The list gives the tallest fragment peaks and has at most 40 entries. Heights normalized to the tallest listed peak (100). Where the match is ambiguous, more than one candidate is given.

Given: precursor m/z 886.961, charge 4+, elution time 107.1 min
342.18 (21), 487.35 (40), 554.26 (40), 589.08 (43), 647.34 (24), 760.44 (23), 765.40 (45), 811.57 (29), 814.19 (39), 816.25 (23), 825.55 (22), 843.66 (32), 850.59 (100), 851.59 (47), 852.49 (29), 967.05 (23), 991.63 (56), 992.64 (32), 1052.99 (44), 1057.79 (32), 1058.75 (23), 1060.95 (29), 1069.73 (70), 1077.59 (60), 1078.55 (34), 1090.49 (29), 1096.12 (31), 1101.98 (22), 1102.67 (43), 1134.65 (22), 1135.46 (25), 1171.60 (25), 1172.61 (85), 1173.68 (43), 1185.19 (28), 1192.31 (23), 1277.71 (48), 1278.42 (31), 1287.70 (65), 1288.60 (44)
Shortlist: {"(+42.01)-AQVGRPNILNATDEDIKQLLAANC(+57.02)HIGSKNLE": 0.90}
Modifications: acetylation on the N-terminus and carbamidomethylation on C24 | Intensity explained: 33% | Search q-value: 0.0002 | Protein match: Small ribosomal subunit protein uS2A (rps001, Q9Y7L8) | Location: 2-33 | Species: Schizosaccharomyces pombe | Precursor neutral mass: 3543.815 Da
What each peak is: 647.34: y6, 760.44: y7, 1171.60: y10, 1134.65: y20 2+, 1185.19: y21 2+, 814.19: y22 3+, 1101.98: y30 3+, 554.26: b5, 765.40: b7, 991.63: b9, 589.08: b11 2+, 967.05: b26 3+, 1057.79: b29 3+ or y9, 1277.71: b12 or y23 2+, 992.64: b9 isotope

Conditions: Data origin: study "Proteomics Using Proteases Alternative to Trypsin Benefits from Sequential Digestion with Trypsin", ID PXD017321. This sample is of Schizosaccharomyces pombe OY26 origin. Sample details: strain: oy26; material: whole cell lysate; extract: in-gel digest with GluC. The digest was prepared with Glu-C. Data were collected with CID fragmentation on LTQ Orbitrap Elite. Low-resolution MS/MS; allow 0.5 m/z on fragment masses.